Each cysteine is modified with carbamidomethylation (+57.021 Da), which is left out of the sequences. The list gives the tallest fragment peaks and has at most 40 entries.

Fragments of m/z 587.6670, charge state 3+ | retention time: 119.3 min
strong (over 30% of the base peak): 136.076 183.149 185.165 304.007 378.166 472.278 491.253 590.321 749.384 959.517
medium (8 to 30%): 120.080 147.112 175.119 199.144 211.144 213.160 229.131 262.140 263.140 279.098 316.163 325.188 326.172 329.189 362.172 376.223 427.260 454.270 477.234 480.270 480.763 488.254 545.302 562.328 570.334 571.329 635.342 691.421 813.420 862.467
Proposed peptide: LVVDYVLPLNYPLDK
ID confidence: secure, 99%
Modifications: none
Precursor mass error: +1.8 ppm
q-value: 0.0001
Stretches of unproven order: L1-V2, V3-D4, V6-L7, P12-L13
Matched peaks: y4 (472.278) | y8 (959.517) | a2 (185.165) | internal VDY (378.166) | Y immonium (136.076) | internal LP-CO (183.149) | internal DYVL (491.253) | b5 (590.321) | y6 (749.384) | internal VVDY (477.234) | y8 2+ (480.270) | y5 (635.342) | internal PLN (325.188) | internal PLD (326.172) | b2 (213.160) | y2 (262.140) | internal LP (211.144) | y7 (862.467) | b4 (427.260) | internal DY (279.098) | y4-H2O (454.270) | a5 (562.328) | internal YV (263.140) | internal PLNY (488.254) | y1 (147.112) | internal YVL (376.223) | internal VV (199.144)

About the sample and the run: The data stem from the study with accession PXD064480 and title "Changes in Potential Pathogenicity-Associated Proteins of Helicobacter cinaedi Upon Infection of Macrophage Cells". Sample origin: Helicobacter cinaedi CCUG 18818 = ATCC BAA-847. The sample was digested using trypsin. The measurements were made on Q Exactive HF.